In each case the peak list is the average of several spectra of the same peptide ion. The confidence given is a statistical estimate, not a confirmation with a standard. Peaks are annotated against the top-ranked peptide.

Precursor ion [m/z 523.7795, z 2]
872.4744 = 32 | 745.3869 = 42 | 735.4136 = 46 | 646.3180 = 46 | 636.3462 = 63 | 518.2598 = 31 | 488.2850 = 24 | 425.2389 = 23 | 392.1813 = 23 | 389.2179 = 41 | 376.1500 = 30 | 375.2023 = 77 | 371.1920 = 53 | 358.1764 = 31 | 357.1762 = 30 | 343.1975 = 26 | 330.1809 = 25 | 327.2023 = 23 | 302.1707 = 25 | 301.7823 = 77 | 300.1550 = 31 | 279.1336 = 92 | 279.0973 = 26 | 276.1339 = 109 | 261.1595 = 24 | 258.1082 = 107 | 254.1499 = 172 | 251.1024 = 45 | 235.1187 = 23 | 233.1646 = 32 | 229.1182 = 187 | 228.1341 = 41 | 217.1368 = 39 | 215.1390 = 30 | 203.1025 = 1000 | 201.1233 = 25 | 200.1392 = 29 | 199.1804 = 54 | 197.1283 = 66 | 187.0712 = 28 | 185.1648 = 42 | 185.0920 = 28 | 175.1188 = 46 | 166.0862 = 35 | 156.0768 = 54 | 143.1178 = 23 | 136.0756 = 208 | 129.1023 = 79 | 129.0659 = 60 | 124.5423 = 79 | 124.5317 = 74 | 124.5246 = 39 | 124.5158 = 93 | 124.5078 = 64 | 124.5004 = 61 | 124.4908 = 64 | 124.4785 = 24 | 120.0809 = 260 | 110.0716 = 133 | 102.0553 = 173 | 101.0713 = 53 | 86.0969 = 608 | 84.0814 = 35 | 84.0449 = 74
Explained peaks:
y2	203.1025
y3	302.1707
b2	129.0659
b3	258.1082
b4	371.1920
b5	518.2598
b6	646.3180
b7	745.3869
y2-H2O	185.0920
a2	101.0713
a4	343.1975
internal-GE	187.0712
internal-VP	197.1283
internal-QV-CO	200.1392
internal-QV	228.1341
internal-IF-CO	233.1646
internal-IF	261.1595
internal-FQ	276.1339
internal-GEI	300.1550
internal-QVV	327.2023
internal-FQV	375.2023
internal-IFQ	389.2179
internal-IFQV	488.2850
imm(E-H2O)	84.0449
imm(L/I)	86.0969
imm(E)	102.0553
imm(F)	120.0809
Candidate: AGEIFQVVPS
P(correct): 0.99
Calculated mass: 1045.5444 Da
Intensity explained: 58%
Bond coverage: 7 of 9
Organism: Escherichia coli

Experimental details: The sample was sourced from Escherichia coli. The technique used to fragment the peptides was HCD.